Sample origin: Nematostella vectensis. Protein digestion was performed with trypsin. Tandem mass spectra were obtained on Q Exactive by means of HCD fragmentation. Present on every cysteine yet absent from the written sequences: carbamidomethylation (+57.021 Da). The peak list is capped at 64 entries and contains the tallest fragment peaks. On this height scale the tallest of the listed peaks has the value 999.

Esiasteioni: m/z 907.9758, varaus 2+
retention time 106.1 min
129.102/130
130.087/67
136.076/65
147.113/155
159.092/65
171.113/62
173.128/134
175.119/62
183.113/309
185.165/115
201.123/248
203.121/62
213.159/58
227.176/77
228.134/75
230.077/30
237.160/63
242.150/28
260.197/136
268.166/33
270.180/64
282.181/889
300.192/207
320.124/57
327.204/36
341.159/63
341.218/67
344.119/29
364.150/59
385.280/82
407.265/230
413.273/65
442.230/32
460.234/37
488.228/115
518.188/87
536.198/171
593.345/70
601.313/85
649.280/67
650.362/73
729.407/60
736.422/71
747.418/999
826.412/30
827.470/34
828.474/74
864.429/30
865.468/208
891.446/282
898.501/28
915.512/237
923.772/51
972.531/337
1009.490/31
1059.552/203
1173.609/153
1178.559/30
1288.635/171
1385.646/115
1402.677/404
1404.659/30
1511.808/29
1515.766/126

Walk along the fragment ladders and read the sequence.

Precursor m/z = 907.9758, charge = 2+, neutral mass = 1813.937 Da.

y series read C-terminus first; origin at water plus a proton (19.018):
y1 147.113: +128.095 = K
y2 260.197: +113.084 = L/I
y3 407.265: +147.068 = F
y4 593.345: +186.080 = W
y5 650.362: +57.017 = G
y6 747.418: +97.056 = P
y8 915.512: +168.094 = a gap that fits A + P (order open)
y9 972.531: +57.019 = G
y11 1173.609: +201.078 = a gap that fits N + S (order open)
y12 1288.635: +115.026 = D
y13 1402.677: +114.042 = N
y14 1515.766: +113.089 = L/I
MH+ exceeds the last y ion by 299.18, corresponding to a gap that fits L/I + W (order open)

b series, reading in from the N-terminus, initial value a proton (1.007):
b2 201.123: +200.116 = a gap that fits L/I + S, or T + V (order open)
b3 300.192: +99.069 = V
b4 413.273: +113.081 = L/I

Result: (200.116 Da)VLND(201.078 Da)G(168.094 Da)PGWFLK, incomplete where a mass is shown. I and L are not distinguished.

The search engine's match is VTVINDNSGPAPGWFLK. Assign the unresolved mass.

VT accounts for the 200.116 gap (calc. 200.116).
NS accounts for the 201.078 gap (calc. 201.075).
PA accounts for the 168.094 gap (calc. 168.090).
Peptide mass: 1813.936 Da (calculated).

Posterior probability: 99%
Explained peaks:
- y1-H2O, 129.102
- y1-NH3, 130.087
- y1, 147.113
- W immonium, 159.092
- a2, 173.128
- b2-H2O, 183.113
- int VI-CO, 185.165
- b2, 201.123
- int VI, 213.159
- int IN, 228.134
- int ND, 230.077
- y2, 260.197
- b3-H2O, 282.181
- b3, 300.192
- int VIN, 327.204
- int PGW, 341.159
- int NDN, 344.119
- a4, 385.280
- y3, 407.265
- b4, 413.273
- int VIND, 442.230
- int PGWF, 488.228
- y4, 593.345
- int PGWFL, 601.313
- y5, 650.362
- y6, 747.418
- y8, 915.512
- y9, 972.531
- y11, 1173.609
- y12, 1288.635
- y13-NH3, 1385.646
- y13, 1402.677
- y14, 1515.766